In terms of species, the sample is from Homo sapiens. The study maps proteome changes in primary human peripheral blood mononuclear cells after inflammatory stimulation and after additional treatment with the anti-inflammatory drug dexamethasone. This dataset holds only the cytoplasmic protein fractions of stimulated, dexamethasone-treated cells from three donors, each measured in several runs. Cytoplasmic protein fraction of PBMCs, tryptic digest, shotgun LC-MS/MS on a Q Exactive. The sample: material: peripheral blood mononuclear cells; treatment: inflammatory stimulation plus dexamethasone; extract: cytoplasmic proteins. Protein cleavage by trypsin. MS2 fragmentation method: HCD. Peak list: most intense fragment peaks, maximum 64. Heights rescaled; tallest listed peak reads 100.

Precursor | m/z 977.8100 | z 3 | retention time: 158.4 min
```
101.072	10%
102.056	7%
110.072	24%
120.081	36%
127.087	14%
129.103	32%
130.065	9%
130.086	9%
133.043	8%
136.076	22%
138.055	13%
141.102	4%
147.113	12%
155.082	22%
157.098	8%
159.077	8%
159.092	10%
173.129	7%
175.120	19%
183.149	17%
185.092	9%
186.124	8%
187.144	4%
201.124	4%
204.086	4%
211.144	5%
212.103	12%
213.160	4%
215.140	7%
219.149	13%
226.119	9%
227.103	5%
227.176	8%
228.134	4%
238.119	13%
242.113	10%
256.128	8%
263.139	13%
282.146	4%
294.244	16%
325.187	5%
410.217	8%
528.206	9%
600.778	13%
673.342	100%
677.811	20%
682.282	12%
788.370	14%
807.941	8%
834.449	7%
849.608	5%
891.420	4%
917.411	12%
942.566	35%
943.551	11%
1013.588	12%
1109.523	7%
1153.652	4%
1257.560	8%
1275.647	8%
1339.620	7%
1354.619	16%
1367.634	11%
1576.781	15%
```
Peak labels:
175.12  y1 +R
673.34  y6
788.37  y7 +D
917.41  y8 +E
600.78  y10^2 +PW
1257.56  y11 +G
1354.62  y12 +P
677.81  y12^2
201.12  b2 +LS
1576.78  b15
173.13  a2
238.12  int(PGT-H2O)
242.11  int(SGP)
256.13  int(PGT)
528.21  int(PWED)
682.28  int(PGPWED)
102.06  imm E
159.09  imm W
ID: LSGPLPPRLDENSAEPGPWEDPGTGWR picked at isotope +1 [0.90]
PTMs: none; Monoisotopic mass: 2929.3995 Da; Protein match: GEM-interacting protein (GMIP, Q9P107); Neutral mass: 2930.408 Da (M+1 peak); Residues whose order the peaks leave open: L1-S2, G3-E15, P18-W19, P22-W26